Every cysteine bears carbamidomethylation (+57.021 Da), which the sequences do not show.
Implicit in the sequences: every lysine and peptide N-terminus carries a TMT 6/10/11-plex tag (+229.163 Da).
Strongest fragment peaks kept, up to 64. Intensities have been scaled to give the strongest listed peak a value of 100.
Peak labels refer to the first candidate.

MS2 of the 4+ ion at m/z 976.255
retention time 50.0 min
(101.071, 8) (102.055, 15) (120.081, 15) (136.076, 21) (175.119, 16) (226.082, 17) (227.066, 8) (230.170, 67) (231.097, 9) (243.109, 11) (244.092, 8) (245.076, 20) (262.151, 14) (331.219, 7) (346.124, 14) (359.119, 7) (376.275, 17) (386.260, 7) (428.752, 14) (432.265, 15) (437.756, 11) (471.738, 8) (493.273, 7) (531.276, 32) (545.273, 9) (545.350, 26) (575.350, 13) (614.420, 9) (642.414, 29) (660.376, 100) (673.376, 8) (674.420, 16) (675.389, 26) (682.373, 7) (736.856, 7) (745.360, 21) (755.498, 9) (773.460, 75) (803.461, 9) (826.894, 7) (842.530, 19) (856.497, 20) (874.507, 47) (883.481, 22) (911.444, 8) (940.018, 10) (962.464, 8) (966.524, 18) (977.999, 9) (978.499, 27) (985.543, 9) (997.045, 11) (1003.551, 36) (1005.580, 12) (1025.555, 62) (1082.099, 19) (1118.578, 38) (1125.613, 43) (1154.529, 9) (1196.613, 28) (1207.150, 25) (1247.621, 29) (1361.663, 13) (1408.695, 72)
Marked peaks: 175.119 is y1, 262.151 is y2, 575.350 is y5, 674.420 is y6, 803.461 is y7, 966.524 is y8, 1196.613 is y10, 1408.695 is y12, 883.481 is y13 2+, 940.018 is y14 2+, 997.045 is y15 2+, 1025.555 is y16 2+, 1082.099 is y17 2+, 1125.613 is y18 2+, 1207.150 is y19 2+, 331.219 is b1, 432.265 is b2, 545.350 is b3, 660.376 is b4, 773.460 is b5, 874.507 is b6, 1003.551 is b7, 1118.578 is b8, 1247.621 is b9, 1361.663 is b10, 856.497 is b6-H2O, 985.543 is b7-H2O, 226.082 is EN-H2O internal, 227.066 is ED-H2O internal, 231.097 is TE internal, 243.109 is NQ internal, 244.092 is EN internal, 245.076 is ED internal, 346.124 is TED internal, 359.119 is DEN internal, 642.414 is GNLK internal, 101.071 is Q immonium, 102.055 is E immonium, 136.076 is Y immonium, 230.170 is intact tag
Candidate peptides:
* TTIDLTEDENQYSIGNLKPDTEYEVSLISR, probability 99%
Mods: only the fixed ones; Bond coverage: 25 of 29; Source protein: Tenascin (TNC, P24821)

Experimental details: The sample derives from Homo sapiens. Quantitative proteomics comparing synovial tissue from rheumatoid arthritis and osteoarthritis patients undergoing joint replacement. Patient samples were pooled into three groups per disease, TMT-labelled, combined into one multiplex and fractionated by high pH reversed phase; each run is one fraction of the mixed sample. The sample: run type: fraction series; material: synovial tissue; mixed groups: rheumatoid arthritis pools and osteoarthritis pools; extract: high pH reversed-phase peptide fraction. Digestion of the proteins employed trypsin. For these measurements the instrument was Q Exactive and fragmentation was done by HCD.